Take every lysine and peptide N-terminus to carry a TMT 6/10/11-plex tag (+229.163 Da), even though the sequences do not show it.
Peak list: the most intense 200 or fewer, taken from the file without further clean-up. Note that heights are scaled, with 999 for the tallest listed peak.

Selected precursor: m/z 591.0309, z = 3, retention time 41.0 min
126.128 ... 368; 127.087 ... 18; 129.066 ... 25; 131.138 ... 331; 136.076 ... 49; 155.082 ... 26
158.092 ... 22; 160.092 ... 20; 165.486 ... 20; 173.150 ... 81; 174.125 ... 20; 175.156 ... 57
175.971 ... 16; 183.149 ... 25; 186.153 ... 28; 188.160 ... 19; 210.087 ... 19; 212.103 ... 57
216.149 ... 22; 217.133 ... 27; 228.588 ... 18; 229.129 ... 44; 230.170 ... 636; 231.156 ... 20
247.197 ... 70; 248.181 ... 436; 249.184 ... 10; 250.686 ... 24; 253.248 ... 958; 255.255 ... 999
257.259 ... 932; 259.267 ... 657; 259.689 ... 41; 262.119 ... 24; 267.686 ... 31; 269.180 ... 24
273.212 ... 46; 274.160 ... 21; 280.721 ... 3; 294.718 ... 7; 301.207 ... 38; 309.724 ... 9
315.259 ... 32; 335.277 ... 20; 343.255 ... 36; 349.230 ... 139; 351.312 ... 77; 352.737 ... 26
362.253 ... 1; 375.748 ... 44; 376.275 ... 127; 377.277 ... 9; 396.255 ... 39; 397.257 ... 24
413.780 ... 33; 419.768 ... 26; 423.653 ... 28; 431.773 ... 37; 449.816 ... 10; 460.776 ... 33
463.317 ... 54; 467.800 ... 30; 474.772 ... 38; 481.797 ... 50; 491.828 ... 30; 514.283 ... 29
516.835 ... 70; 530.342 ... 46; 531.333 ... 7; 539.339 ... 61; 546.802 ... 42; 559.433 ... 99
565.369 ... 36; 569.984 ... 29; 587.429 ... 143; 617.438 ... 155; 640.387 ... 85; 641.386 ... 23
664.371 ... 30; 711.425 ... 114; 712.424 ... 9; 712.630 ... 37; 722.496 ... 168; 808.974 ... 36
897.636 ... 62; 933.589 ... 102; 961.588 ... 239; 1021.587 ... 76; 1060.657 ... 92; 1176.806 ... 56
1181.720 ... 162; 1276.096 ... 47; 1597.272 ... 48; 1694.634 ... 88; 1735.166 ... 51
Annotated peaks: {"376.275": "y1", "539.339": "y2", "640.387": "y3", "711.425": "y4", "1021.587": "y7", "587.429": "b1", "375.748": "b2^2", "961.588": "b4", "1060.657": "b5", "559.433": "a1", "722.496": "a2", "933.589": "a4", "136.076": "Y immonium", "230.170": "intact tag", "126.128": "reporter ion", "131.138": "reporter ion", "377.277": "y1 M+1", "641.386": "y3 M+1", "712.424": "y4 M+1"}
Interpretation: KYPNVATYK (confidence 99%)
Chemical formula: C75[13C]12H138N15[15N]3O20 | Calculated mass: 1770.0648 Da | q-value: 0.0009 | Source protein: Putative thioredoxin (trx, Q257C6) | Location: 119-127 | Protein's organism: Pisum sativum | Measured neutral mass: 1770.071 Da | Order not shown by the fragments: P3-N4

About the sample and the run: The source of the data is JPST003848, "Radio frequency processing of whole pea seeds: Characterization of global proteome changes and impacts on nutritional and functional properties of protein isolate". organism=Lathyrus oleraceus subsp. oleraceus. Digestion protease: trypsin. The data come from Q Exactive.